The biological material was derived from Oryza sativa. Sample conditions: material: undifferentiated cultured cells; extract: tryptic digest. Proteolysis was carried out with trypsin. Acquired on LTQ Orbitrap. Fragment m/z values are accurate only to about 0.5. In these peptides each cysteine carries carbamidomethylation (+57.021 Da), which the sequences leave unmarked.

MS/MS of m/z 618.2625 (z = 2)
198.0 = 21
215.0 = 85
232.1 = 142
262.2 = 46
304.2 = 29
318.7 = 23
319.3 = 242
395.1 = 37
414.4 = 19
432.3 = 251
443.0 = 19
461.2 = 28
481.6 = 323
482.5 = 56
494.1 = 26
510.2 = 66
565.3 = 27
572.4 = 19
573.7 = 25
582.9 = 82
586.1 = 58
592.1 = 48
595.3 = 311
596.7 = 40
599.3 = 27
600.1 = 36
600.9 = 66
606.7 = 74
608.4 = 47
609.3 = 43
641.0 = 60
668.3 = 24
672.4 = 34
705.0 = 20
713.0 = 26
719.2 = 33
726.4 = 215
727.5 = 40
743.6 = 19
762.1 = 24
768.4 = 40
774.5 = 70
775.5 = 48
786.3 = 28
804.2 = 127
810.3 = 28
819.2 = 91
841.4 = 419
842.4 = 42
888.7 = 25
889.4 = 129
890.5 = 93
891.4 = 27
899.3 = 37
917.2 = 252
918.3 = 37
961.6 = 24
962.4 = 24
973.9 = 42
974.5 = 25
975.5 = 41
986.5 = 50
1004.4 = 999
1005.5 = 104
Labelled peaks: 262.2 [y2], 319.3 [y3], 432.3 [y4], 595.3 [y5], 726.4 [y6], 841.4 [y7], 1004.4 [y8], 582.9 [y9++], 232.1 [b2], 395.1 [b3], 510.2 [b4], 804.2 [b6], 917.2 [b7], 974.5 [b8], 986.5 [y8-H2O], 215.0 [b2-NH3], 786.3 [b6-H2O], 889.4 [a7], 727.5 [y6 isotope], 842.4 [y7 isotope], 918.3 [b7 isotope], 1005.5 [y8 isotope]
Best hit: ACYDMYLGSR
Chance of being right: 99%
Elemental formula: C52H78N14O17S2
Error: -0.5 ppm
Share of listed intensity explained: 66%
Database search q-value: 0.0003
Measured neutral mass: 1234.510 Da
Order taken from the database: S9-R10